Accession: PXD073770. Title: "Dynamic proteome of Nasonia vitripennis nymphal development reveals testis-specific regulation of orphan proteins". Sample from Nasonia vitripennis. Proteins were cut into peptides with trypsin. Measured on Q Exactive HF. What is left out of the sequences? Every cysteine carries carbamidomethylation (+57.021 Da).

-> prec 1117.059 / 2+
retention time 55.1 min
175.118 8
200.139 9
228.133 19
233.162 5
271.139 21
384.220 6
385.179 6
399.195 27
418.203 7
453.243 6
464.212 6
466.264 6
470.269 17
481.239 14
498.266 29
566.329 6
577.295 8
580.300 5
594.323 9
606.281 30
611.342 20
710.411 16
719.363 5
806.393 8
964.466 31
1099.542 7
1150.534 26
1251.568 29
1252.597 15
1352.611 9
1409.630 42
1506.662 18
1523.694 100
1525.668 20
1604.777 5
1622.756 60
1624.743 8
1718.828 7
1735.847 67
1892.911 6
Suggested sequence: NINGVLVNGTTGEGTSLSTNER
Estimated probability: 99%
Molecular formula: C90H153N29O37
Theoretical neutral mass: 2232.0982 Da
Intensity explained: 87%
Source protein: N-acetylneuraminate lyase (100115260, A0A7M7G623)
Location: 43-64
Species: Nasonia vitripennis
Neutral mass: 2232.103 Da
Order not shown by the fragments: N1-I2, N3-G4, G12-E13, G14-T15, S18-T19, N20-E21
Peak assignments: 175.12 y1 | 418.20 y3 | 606.28 y5 | 719.36 y6 | 806.39 y7 | 964.47 y9 | 1150.53 y11 | 1251.57 y12 | 1352.61 y13 | 1409.63 y14 | 1523.69 y15 | 1622.76 y16 | 1735.85 y17 | 228.13 b2 | 399.20 b4 | 498.27 b5 | 611.34 b6 | 710.41 b7 | 1506.66 y15-NH3 | 1718.83 y17-NH3 | 481.24 b5-NH3 | 594.32 b6-NH3 | 1252.60 b13-NH3 | 200.14 a2 | 470.27 a5 | 271.14 internal NGV | 384.22 internal INGV